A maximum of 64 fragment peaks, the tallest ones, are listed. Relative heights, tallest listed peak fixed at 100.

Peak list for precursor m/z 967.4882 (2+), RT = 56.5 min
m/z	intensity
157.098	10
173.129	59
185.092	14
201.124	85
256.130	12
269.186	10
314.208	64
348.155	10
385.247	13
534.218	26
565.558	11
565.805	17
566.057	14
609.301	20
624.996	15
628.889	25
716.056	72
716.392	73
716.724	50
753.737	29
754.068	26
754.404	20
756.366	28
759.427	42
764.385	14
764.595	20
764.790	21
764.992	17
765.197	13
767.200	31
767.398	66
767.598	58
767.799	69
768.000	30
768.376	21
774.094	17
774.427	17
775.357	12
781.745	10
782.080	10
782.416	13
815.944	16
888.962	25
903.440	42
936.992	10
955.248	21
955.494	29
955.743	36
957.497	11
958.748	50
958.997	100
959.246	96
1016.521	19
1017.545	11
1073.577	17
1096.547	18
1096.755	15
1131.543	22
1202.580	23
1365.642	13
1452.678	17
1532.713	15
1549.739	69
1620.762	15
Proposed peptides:
1. SIIAPSYADIFFNNSFK (0.99)
Modified residues: none; Bonds covered: 11 of 16; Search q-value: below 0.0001
Peak labels: 609.301 [y5], 756.366 [y6], 903.440 [y7], 1016.521 [y8], 1131.543 [y9], 1202.580 [y10], 1365.642 [y11], 1452.678 [y12], 1549.739 [y13], 775.357 [y13^2+], 1620.762 [y14], 201.124 [b2], 314.208 [b3], 385.247 [b4], 1532.713 [y13-17], 173.129 [a2], 256.130 [int APS], 348.155 [int PSY], 534.218 [int PSYAD]

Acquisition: Proteolytic enzyme: trypsin. Acquisition was done on Q Exactive.